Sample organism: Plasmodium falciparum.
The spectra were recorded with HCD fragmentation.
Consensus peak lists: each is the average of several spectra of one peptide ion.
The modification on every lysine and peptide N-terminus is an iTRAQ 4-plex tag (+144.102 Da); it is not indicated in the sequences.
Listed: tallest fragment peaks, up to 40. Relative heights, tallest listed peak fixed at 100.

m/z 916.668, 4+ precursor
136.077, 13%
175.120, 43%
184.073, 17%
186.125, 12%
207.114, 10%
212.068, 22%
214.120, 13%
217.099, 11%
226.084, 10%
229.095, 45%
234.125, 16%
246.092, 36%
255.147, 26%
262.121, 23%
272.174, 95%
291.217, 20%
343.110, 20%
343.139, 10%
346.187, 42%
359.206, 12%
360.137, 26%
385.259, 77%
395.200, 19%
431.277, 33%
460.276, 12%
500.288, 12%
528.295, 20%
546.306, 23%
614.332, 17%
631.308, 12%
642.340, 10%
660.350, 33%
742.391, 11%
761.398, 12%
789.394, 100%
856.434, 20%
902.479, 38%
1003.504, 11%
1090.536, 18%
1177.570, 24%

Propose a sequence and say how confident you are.
SNISNEIMNNMMNVNNNFNFSSFNQNDLPR
How sure: 0.99

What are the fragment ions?
y_1 at 175.12, internal NV-CO at 186.13, internal NV at 214.12, internal NN at 229.10, internal NF-CO at 234.13, internal MN at 246.09, y_2-NH3 at 255.15, internal NF at 262.12, y_2 at 272.17, internal NNN at 343.14, b_2 at 346.19, internal MNN at 360.14, y_3 at 385.26, a_3 at 431.28, y_4 at 500.29, b_4-H2O at 528.30, b_4 at 546.31, y_5 at 614.33, b_5-H2O at 642.34, b_5 at 660.35, y_6 at 742.39, a_6 at 761.40, b_6 at 789.39, y_7 at 856.43, b_7 at 902.48, y_8 at 1003.50, y_9 at 1090.54, y_10 at 1177.57

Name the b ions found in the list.
b2, b4, b5, b6 and b7.

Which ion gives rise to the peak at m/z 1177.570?
For m/z 1177.570, the assignment is y_10: the last 10 residues (SSFNQNDLPR), charge 1+.